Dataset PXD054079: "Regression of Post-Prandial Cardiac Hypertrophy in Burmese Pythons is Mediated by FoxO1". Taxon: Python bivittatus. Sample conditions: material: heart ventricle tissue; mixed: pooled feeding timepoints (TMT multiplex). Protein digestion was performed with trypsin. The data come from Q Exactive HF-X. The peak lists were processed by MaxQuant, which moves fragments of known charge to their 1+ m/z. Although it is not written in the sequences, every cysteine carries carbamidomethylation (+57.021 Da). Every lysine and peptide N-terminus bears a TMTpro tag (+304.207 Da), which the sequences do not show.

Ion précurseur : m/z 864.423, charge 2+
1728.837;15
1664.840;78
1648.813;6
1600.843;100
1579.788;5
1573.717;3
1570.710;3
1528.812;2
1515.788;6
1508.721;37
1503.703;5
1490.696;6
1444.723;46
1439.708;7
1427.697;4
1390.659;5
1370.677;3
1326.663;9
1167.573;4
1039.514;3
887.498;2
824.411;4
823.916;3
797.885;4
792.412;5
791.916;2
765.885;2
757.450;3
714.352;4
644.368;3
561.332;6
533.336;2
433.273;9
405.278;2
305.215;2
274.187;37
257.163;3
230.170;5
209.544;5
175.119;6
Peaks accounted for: y1 at 175.12, y2-17 at 257.16, y2 at 274.19, tag ion at 305.22, a1 at 405.28, b1 at 433.27, a2 at 533.34, b2 at 561.33, b3-64 at 644.37, y6-64 at 714.35, b4-64 at 757.45, b9-64 at 1390.66
Candidates:
- QQM[+15.9949]LENQM[+15.9949]DVR [good, 90%]
Molecular formula: C63[13C]7H119N19[15N]2O25S2
Calculated mass: 1726.8303 Da
Protein: Spectrin beta chain (LOC103066834, A0A9F2N7W4)
Position in protein: 1422-1432
Protein's organism: Python bivittatus